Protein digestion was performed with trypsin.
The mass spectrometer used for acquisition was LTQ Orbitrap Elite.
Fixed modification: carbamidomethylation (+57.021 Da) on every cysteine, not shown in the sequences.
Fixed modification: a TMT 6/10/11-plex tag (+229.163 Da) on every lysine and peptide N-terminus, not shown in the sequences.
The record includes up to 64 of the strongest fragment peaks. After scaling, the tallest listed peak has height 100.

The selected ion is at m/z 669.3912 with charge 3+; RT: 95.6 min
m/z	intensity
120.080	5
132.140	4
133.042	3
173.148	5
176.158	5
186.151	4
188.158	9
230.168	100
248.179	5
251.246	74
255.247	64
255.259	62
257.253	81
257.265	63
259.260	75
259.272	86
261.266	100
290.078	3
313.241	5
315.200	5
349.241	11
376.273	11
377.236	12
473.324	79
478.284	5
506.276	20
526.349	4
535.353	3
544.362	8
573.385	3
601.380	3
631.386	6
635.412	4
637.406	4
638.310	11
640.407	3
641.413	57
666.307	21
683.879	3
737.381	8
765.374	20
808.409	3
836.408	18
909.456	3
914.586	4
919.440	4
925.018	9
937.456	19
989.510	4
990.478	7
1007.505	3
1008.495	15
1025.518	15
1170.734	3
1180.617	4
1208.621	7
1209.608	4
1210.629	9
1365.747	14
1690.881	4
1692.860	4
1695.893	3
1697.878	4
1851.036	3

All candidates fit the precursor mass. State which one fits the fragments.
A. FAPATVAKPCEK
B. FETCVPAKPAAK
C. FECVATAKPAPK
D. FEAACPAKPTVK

The peptide is FECVATAKPAPK (C). Tally of matched b and y ions: 2 for A, 3 for B, 13 for C and 3 for D.

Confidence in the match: 99%
Peak annotations: [(230.168, "tag ion"), (473.324, "y2"), (641.413, "y4"), (666.307, "b3"), (506.276, "b2"), (765.374, "b4"), (937.456, "b6"), (836.408, "b5"), (1008.495, "b7"), (1365.747, "b8"), (377.236, "b1"), (349.241, "a1"), (638.310, "a3"), (376.273, "y1"), (544.362, "y3"), (737.381, "a4"), (990.478, "b7-18"), (478.284, "a2"), (120.080, "immonium F"), (526.349, "y3-18"), (919.440, "b6-18"), (909.456, "a6"), (601.380, "int. ATAK"), (133.042, "immonium C(cam)"), (535.353, "y6^2+")]